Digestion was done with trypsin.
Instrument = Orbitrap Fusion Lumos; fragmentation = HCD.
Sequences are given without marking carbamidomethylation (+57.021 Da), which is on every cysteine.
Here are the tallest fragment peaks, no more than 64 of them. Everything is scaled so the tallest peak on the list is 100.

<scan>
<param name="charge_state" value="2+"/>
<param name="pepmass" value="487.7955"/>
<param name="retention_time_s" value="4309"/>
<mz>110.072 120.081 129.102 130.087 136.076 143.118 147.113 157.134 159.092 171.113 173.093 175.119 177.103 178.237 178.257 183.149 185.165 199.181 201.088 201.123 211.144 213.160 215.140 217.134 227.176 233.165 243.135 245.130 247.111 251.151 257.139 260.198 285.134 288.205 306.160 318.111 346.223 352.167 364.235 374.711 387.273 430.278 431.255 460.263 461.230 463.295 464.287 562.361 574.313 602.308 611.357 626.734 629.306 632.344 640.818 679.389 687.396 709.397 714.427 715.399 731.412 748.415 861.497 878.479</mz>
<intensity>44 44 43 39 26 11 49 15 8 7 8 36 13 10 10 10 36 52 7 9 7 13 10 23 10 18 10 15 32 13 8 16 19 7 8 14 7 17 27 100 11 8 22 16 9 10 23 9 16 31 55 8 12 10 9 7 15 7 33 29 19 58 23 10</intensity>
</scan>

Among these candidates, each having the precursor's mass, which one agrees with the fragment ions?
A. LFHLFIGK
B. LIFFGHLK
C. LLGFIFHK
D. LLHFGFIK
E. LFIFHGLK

D, i.e. LLHFGFIK. Series b and y, matched ions: 5 for A, 8 for B, 6 for C, 11 for D and 6 for E.

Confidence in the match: high
Assignments: {"imm H": 110.072, "imm F": 120.081, "y1-H2O": 129.102, "y1-NH3": 130.087, "y1": 147.113, "a2": 199.181, "b2": 227.176, "internal LH": 251.151, "internal HF-CO": 257.139, "y2": 260.198, "internal HF": 285.134, "b3-H2O": 346.223, "internal FGF": 352.167, "b3": 364.235, "y6(2+)": 374.711, "y7(2+)": 431.255, "y4": 464.287, "y5": 611.357, "a6": 687.396, "b6": 715.399, "y6": 748.415, "y7": 861.497}